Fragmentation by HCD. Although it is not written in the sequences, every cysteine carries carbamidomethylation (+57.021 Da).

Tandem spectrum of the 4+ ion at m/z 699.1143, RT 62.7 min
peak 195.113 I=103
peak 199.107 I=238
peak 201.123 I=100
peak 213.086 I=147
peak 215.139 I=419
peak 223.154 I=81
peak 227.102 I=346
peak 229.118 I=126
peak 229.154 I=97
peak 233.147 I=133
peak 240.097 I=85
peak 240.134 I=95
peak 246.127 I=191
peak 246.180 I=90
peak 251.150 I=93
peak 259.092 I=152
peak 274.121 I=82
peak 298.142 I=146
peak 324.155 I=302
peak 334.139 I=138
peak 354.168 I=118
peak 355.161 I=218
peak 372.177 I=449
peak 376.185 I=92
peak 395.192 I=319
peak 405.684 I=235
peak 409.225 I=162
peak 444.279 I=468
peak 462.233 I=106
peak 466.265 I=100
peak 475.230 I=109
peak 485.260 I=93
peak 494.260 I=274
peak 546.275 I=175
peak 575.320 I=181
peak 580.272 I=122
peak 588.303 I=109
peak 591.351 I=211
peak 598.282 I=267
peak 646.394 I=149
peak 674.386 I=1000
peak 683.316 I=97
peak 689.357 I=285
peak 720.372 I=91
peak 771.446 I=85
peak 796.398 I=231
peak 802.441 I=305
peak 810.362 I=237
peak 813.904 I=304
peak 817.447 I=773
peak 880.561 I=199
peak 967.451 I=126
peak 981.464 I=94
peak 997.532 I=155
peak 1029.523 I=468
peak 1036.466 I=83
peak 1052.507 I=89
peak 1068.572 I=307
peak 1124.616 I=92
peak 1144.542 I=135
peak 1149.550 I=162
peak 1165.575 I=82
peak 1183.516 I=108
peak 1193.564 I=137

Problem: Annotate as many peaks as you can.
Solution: 246.18 [y2 +VK], 444.28 [y4 +PT], 591.35 [y5 +F], 817.45 [y7 +PE], 409.23 [y7(2+)], 1029.52 [y9 +PD], 1144.54 [y10 +D], 813.90 [y14(2+)], 462.23 [b4], 575.32 [b5 +L], 674.39 [b6 +V], 771.45 [b7 +P], 997.53 [b9 +PE], 1068.57 [b10 +A], 229.15 [y2-17], 646.39 [a6], 324.16 [int(PPE)], 334.14 [int(AFD)], 355.16 [int(PEQ)], 376.19 [int(FDL)], 395.19 [int(PPEA)], 494.26 [int(PPEAV)], 598.28 [int(PEQKD)]

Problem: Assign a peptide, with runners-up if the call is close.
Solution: KAFDLVPPEAVPEQKDPDPEFPTVK
Confidence in the match: firm, 99%